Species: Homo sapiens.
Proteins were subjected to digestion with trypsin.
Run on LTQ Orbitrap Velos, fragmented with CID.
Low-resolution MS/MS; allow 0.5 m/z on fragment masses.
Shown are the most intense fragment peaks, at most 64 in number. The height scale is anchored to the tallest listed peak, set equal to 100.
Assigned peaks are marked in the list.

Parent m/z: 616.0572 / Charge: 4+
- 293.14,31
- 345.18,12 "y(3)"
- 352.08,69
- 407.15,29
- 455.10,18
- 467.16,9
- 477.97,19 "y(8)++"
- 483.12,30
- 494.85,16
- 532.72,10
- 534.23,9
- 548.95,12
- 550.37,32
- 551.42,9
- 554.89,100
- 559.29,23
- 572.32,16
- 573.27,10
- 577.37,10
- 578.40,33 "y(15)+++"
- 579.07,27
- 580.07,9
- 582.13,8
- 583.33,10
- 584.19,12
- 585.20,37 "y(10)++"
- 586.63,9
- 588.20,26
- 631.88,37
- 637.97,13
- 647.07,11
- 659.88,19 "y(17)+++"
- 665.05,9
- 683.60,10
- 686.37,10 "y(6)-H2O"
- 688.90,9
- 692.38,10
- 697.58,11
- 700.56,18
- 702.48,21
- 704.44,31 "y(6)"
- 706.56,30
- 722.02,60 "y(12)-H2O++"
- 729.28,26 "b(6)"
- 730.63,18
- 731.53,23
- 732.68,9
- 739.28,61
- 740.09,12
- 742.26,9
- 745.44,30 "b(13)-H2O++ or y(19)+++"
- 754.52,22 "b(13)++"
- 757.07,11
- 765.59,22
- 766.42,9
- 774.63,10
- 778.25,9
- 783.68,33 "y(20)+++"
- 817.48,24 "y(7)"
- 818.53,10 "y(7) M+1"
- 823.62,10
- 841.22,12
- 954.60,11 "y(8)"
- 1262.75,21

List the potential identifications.
LDQKEDGSKYETIHLTEEPTK (prob. 0.99)

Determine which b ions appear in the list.
b6 and b13.